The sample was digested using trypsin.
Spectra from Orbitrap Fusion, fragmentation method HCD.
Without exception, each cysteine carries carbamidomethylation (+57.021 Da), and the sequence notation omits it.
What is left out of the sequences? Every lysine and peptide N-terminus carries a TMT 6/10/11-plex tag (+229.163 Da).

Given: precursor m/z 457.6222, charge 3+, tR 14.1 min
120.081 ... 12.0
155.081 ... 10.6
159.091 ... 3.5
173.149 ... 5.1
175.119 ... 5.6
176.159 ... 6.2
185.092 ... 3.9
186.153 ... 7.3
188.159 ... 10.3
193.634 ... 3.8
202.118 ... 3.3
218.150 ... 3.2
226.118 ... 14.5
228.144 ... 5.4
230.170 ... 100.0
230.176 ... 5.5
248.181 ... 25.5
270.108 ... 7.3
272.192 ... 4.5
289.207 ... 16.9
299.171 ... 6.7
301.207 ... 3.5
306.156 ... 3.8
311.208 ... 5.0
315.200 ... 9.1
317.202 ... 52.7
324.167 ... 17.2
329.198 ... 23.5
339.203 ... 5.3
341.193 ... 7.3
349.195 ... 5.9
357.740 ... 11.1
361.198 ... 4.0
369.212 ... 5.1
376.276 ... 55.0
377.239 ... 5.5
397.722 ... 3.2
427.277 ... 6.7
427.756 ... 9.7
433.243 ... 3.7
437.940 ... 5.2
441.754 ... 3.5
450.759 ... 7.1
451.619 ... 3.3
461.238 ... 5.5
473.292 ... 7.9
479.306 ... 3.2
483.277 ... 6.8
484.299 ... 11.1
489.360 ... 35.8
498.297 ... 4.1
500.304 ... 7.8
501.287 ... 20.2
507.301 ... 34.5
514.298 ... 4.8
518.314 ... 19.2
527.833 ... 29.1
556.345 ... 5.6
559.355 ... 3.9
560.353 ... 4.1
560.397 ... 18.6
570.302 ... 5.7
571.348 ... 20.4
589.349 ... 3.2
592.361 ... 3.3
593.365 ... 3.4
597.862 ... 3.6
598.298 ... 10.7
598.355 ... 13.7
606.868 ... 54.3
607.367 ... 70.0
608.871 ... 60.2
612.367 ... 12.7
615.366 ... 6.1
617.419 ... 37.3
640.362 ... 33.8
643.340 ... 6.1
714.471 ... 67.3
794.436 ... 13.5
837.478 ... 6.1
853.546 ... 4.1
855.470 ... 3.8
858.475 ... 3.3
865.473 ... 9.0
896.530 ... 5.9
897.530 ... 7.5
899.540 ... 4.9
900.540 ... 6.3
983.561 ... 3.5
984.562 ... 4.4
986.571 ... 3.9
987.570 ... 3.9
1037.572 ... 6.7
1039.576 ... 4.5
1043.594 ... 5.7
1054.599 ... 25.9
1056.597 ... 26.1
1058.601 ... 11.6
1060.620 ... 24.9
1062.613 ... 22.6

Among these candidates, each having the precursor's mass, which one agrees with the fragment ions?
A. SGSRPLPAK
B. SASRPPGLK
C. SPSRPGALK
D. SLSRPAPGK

(C)
Matches among the b and y ions: 4 for A, 6 for B, 13 for C and 4 for D.

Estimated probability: 0.99
Peak identities: internal-PGA at 226.118, whole tag at 230.170, y3-NH3++ at 272.192, a1+ at 289.207, b1+ at 317.202, b4++ at 329.198, internal-PGAL at 339.203, internal-PSR at 341.193, y5++ at 357.740, b5-NH3++ at 369.212, y1+ at 376.276, b6-NH3++ at 397.722, y6-NH3++ at 427.277, b7-NH3++ at 433.243, b7++ at 441.754, p-H2O+++ at 451.619, a3+ at 473.292, y7++ at 479.306, b3-H2O+ at 483.277, y2+ at 489.360, b8++ at 498.297, b3+ at 501.287, y8++ at 527.833, y3+ at 560.397, y4+ at 617.419, b4-NH3+ at 640.362, y5+ at 714.471, b6-NH3+ at 794.436, y6-NH3+ at 853.546, b7-NH3+ at 865.473